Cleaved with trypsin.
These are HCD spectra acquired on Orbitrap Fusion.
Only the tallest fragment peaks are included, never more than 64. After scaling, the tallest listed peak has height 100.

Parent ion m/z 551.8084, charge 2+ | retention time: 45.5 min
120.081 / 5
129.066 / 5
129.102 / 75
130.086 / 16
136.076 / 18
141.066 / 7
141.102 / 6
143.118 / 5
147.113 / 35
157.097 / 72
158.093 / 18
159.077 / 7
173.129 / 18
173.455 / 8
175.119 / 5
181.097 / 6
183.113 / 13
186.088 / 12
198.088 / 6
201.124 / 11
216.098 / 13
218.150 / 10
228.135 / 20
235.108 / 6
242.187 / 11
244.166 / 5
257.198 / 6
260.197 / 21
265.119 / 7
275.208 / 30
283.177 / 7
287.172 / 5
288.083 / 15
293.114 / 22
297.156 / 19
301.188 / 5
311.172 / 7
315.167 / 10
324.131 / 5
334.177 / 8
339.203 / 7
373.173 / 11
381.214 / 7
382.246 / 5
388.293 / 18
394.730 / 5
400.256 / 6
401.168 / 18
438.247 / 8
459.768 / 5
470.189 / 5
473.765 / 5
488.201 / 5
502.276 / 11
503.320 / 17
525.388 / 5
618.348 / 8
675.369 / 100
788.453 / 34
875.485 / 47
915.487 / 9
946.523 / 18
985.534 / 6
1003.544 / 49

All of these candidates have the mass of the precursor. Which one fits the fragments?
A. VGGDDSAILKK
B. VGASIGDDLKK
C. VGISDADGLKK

B, that is, VGASIGDDLKK.

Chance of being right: 99%
Marked peaks: int GA at 129.066 | a2 at 129.102 | y1-17 at 130.086 | int AS-18 at 141.066 | y1 at 147.113 | b2 at 157.097 | int AS at 159.077 | int SI-28 at 173.129 | int SI-18 at 183.113 | int GAS-18 at 198.088 | int SI at 201.124 | int GAS at 216.098 | b3 at 228.135 | int LK at 242.187 | y2-18 at 257.198 | y2 at 275.208 | a4 at 287.172 | int GDD at 288.083 | b4-18 at 297.156 | b4 at 315.167 | int SIGD at 373.173 | y3 at 388.293 | y7^2+ at 394.730 | int IGDD at 401.168 | y8^2+ at 438.247 | y9^2+ at 473.765 | y10^2+ at 502.276 | y4 at 503.320 | y5 at 618.348 | y6 at 675.369 | y7 at 788.453 | y8 at 875.485 | y9 at 946.523 | y10-18 at 985.534 | y10 at 1003.544